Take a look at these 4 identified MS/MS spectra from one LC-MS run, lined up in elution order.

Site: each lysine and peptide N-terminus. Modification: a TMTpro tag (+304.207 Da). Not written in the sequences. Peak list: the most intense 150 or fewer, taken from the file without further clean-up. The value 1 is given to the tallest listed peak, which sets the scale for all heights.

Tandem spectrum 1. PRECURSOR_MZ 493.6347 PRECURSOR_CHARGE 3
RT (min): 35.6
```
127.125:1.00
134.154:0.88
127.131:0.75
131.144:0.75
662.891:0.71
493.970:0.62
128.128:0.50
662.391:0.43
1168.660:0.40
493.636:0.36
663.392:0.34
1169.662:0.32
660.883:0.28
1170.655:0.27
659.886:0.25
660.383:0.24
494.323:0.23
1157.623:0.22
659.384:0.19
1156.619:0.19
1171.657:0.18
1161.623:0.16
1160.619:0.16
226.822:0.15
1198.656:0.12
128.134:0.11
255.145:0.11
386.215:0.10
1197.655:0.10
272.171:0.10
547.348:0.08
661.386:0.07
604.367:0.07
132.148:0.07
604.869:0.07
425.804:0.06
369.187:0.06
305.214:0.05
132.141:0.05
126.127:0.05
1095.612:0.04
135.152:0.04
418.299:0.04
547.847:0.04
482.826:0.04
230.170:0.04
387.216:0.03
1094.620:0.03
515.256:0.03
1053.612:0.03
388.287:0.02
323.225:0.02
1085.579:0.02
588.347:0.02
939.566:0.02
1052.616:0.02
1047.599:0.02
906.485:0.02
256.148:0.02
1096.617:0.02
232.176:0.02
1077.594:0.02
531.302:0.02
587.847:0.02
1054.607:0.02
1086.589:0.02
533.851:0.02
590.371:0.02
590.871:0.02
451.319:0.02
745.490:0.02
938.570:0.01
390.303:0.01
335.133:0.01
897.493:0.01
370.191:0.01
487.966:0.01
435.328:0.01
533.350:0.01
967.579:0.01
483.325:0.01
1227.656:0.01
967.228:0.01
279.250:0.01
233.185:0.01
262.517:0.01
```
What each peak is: 126.127 [reporter] | 127.125 [reporter] | 127.131 [reporter] | 128.128 [reporter] | 128.134 [reporter] | 131.144 [reporter] | 132.141 [reporter] | 132.148 [reporter] | 134.154 [reporter] | 135.152 [reporter] | 255.145 [y2-17] | 256.148 [y2-17 isotope] | 272.171 [y2] | 305.214 [intact tag] | 369.187 [y3-17] | 370.191 [y3-17 isotope] | 386.215 [y3] | 387.216 [y3 isotope] | 390.303 [a1] | 418.299 [b1] | 425.804 [b2(2+)] | 482.826 [b3(2+)] | 483.325 [b3(2+) isotope] | 487.966 [parent-17(3+)] | 493.636 [parent(3+)] | 493.970 [parent(3+) isotope] | 515.256 [y4] | 531.302 [y6(2+)] | 547.348 [b4(2+)] | 547.847 [b4(2+) isotope] | 604.367 [b5(2+)] | 604.869 [b5(2+) isotope]
Possible sequences:
#1 LKNENPR [very strong]
Modifications: only the fixed ones
Elemental formula: C52[13C]14H113N15[15N]4O18
Error: -2.7 ppm
Bonds covered: 5 of 6
Observed mass: 1477.882 Da

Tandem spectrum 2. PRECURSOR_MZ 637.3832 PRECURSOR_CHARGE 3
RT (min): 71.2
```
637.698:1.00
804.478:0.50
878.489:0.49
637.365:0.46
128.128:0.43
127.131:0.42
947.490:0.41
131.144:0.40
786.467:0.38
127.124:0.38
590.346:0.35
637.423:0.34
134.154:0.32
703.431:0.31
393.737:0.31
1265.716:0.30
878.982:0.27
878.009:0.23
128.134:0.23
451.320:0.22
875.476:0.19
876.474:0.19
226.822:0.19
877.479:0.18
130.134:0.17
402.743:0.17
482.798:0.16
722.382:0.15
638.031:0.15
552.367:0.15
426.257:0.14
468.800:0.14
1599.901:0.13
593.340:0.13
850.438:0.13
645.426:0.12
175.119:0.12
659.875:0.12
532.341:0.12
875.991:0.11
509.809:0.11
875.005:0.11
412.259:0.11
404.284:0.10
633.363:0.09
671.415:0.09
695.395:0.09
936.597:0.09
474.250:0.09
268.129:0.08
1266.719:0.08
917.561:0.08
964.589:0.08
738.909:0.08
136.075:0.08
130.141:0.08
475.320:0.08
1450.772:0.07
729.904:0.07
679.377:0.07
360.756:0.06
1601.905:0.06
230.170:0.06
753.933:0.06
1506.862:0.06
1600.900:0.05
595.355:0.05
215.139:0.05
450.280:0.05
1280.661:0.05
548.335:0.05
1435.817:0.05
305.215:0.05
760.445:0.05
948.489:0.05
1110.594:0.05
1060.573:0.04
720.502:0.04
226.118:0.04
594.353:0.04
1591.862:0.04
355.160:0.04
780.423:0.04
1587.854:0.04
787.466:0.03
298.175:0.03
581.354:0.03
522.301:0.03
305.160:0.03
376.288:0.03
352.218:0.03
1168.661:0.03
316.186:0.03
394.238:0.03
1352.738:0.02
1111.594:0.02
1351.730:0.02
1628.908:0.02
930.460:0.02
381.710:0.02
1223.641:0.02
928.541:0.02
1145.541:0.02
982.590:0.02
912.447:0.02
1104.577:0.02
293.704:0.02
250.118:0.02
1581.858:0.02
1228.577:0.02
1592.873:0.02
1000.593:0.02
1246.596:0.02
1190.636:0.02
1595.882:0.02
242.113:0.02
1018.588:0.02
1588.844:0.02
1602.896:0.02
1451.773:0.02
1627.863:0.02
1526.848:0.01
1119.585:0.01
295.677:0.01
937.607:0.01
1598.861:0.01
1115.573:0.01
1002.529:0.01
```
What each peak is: 127.124 [reporter] | 127.131 [reporter] | 128.128 [reporter] | 128.134 [reporter] | 130.134 [reporter] | 130.141 [reporter] | 131.144 [reporter] | 134.154 [reporter] | 175.119 [y1] | 305.215 [intact tag] | 360.756 [y3(2+)] | 376.288 [a1] | 404.284 [b1] | 475.320 [b2] | 482.798 [y5-18(2+)] | 532.341 [b3] | 633.363 [y8(2+)] | 645.426 [b4] | 720.502 [y3] | 753.933 [y11(2+)] | 928.541 [b7] | 964.589 [y5-18] | 1168.661 [y7] | 1190.636 [b9] | 1265.716 [y8] | 1266.719 [y8 isotope] | 1435.817 [y10] | 1506.862 [y11]
Possible sequences:
#1 VAGIPGEFDKLR [very strong]
Modifications: only the fixed ones
Elemental formula: C75[13C]14H146N18[15N]4O23
Error: -0.2 ppm
Bonds covered: 8 of 11
Observed mass: 1909.128 Da
Another precursor seems to contribute: RGIGYLPQEASIFR, 3+, precursor 637.70. Ions: 522.301 [y4] | 593.340 [y5] | 722.382 [y6] | 850.438 [y7] | 947.490 [y8] | 1060.573 [y9] | 1223.641 [y10] | 1280.661 [y11] | 1450.772 [y13]

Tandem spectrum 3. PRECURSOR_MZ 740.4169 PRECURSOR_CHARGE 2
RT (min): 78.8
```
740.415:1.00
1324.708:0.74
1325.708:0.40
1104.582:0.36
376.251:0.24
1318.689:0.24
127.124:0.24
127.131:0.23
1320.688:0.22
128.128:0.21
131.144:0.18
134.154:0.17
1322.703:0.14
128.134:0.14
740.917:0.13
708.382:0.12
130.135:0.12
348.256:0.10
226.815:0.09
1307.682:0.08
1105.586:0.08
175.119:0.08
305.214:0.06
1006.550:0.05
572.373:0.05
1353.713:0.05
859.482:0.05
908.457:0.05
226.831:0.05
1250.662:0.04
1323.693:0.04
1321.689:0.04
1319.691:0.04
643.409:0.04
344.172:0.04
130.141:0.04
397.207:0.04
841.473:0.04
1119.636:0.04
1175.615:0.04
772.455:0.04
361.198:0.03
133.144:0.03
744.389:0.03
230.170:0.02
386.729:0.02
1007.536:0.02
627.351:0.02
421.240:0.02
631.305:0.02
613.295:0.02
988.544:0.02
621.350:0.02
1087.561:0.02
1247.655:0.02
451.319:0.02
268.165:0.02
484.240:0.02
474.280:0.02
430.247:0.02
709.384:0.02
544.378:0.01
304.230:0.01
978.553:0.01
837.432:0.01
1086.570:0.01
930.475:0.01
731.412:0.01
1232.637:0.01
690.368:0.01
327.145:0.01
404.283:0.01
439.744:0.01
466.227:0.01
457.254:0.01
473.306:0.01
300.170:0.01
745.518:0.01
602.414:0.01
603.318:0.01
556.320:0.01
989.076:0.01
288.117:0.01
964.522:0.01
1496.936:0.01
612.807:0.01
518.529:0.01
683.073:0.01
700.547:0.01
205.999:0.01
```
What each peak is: 127.124 [reporter] | 127.131 [reporter] | 128.128 [reporter] | 128.134 [reporter] | 130.135 [reporter] | 130.141 [reporter] | 131.144 [reporter] | 133.144 [reporter] | 134.154 [reporter] | 175.119 [y1] | 268.165 [int PVA] | 288.117 [int AES] | 300.170 [int IW] | 305.214 [intact tag] | 344.172 [y2-17] | 348.256 [a1] | 361.198 [y2] | 376.251 [b1] | 397.207 [int PVAE] | 457.254 [y3-17] | 473.306 [b2] | 474.280 [y3] | 484.240 [int PVAES] | 544.378 [a3] | 572.373 [b3] | 621.350 [y4] | 631.305 [int PVAESF] | 643.409 [b4] | 690.368 [y5-18] | 708.382 [y5] | 709.384 [y5 isotope] | 731.412 [parent-18(2+)] | 740.415 [parent(2+)] | 740.917 [parent(2+) isotope] | 772.455 [b5] | 837.432 [y6] | 841.473 [b6-18] | 859.482 [b6] | 908.457 [y7] | 978.553 [a7] | 988.544 [b7-18] | 1006.550 [b7] | 1007.536 [y8] | 1086.570 [y9-18] | 1087.561 [y9-17] | 1104.582 [y9] | 1105.586 [y9 isotope] | 1119.636 [b8]
Possible sequences:
#1 APVAESFIWR [very strong]
Modifications: only the fixed ones
Elemental formula: C64[13C]7H107N15[15N]2O17
Error: -0.9 ppm
Bonds covered: 9 of 9
Observed mass: 1478.819 Da

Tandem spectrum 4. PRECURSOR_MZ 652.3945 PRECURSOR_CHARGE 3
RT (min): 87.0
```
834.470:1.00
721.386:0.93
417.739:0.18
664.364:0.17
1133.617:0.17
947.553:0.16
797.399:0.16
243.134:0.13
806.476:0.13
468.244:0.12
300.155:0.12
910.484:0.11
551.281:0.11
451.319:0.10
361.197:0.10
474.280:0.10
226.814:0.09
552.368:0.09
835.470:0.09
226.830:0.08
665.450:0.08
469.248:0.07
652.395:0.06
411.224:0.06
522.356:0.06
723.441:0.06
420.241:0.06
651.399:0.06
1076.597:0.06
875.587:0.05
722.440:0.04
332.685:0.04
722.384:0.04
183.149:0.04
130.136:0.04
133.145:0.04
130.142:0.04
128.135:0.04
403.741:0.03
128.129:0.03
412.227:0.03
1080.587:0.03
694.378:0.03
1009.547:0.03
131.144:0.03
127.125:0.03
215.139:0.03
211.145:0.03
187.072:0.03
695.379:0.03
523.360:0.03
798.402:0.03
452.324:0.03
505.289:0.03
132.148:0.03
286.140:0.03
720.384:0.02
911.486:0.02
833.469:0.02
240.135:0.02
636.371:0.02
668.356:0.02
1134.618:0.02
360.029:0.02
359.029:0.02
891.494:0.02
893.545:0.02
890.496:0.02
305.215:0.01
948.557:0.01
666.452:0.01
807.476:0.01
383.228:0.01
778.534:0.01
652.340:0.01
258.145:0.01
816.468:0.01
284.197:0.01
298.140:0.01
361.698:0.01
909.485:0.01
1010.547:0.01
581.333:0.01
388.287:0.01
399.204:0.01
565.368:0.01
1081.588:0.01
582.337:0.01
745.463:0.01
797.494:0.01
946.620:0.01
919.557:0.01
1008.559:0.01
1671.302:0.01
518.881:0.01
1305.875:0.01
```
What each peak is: 127.125 [reporter] | 128.129 [reporter] | 128.135 [reporter] | 130.136 [reporter] | 130.142 [reporter] | 131.144 [reporter] | 132.148 [reporter] | 133.145 [reporter] | 305.215 [intact tag] | 451.319 [y1] | 452.324 [y1 isotope] | 505.289 [b2] | 552.368 [y2] | 652.395 [parent(3+)] | 665.450 [y3] | 666.452 [y3 isotope] | 668.356 [b3] | 778.534 [y4] | 797.399 [b4] | 798.402 [b4 isotope] | 875.587 [y5] | 910.484 [b5] | 911.486 [b5 isotope] | 946.620 [y6] | 1009.547 [b6] | 1010.547 [b6 isotope] | 1080.587 [b7] | 1081.588 [b7 isotope]
Possible sequences:
#1 EAYELVAPILTK [strong]
Modifications: only the fixed ones
Elemental formula: C79[13C]14H153N15[15N]4O25
Error: -1.0 ppm
Bonds covered: 10 of 11
Observed mass: 1954.162 Da

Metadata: Digestion protease: trypsin. Spectrometer: Orbitrap Fusion Lumos.